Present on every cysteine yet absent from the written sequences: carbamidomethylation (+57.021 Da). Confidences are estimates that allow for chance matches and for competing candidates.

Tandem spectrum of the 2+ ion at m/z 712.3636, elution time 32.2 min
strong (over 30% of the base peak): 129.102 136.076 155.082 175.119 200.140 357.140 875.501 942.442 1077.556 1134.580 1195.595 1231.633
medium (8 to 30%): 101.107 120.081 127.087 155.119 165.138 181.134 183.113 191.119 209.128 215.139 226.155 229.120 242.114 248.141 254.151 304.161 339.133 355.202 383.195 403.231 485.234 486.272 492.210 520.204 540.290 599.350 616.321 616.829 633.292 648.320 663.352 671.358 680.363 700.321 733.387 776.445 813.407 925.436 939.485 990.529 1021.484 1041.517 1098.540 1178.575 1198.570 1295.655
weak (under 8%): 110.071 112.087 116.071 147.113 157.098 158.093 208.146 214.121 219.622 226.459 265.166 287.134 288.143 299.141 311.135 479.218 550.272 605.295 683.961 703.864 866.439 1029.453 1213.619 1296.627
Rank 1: KPGSDYILM[Oxidation]VER
Probability: 99%
Modified residues: oxidation on M9
Elemental formula: C62H102N16O20S
Bond coverage: 9 of 11
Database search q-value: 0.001
Neutral mass: 1422.713 Da
Stretches of unproven order: G3-D5
Annotated peaks: 101.11 [a1] | 112.09 [Imm-R-NH3] | 136.08 [Imm-Y] | 158.09 [y1-NH3] | 175.12 [y1] | 208.15 [b2-H2O] | 209.13 [b2-NH3] | 226.16 [b2] | 242.11 [PGS internal] | 265.17 [b3-H2O] | 287.13 [y2-NH3] | 304.16 [y2] | 357.14 [PGSD internal] | 403.23 [y3] | 485.23 [b5] | 486.27 [y4-CH4SO] | 520.20 [PGSDY internal] | 550.27 [y4] | 599.35 [y5-CH4SO] | 616.32 [y11-CH4SO++] | 616.83 [y11-CH4SO++ 13C] | 633.29 [PGSDYI internal] | 648.32 [y11++] | 663.35 [y5] | 680.36 [precursor-CH4SO++] | 703.86 [precursor-NH3++] | 776.45 [y6] | 875.50 [y7-CH4SO] | 939.49 [y7] | 990.53 [y8-CH4SO] | 1021.48 [b9] | 1077.56 [y9-CH4SO] | 1134.58 [y10-CH4SO] | 1198.57 [y10] | 1231.63 [y11-CH4SO] | 1295.66 [y11]

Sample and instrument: The sample was obtained from Arabidopsis thaliana. Experimental condition: material: flowers; genotype: ILP1-GFP transgenic; treatment: pull-down with ILP1-GFP bait; extract: GFP-Trap immunoprecipitate. The digestion used trypsin. Data were collected with HCD fragmentation on LTQ Orbitrap Elite.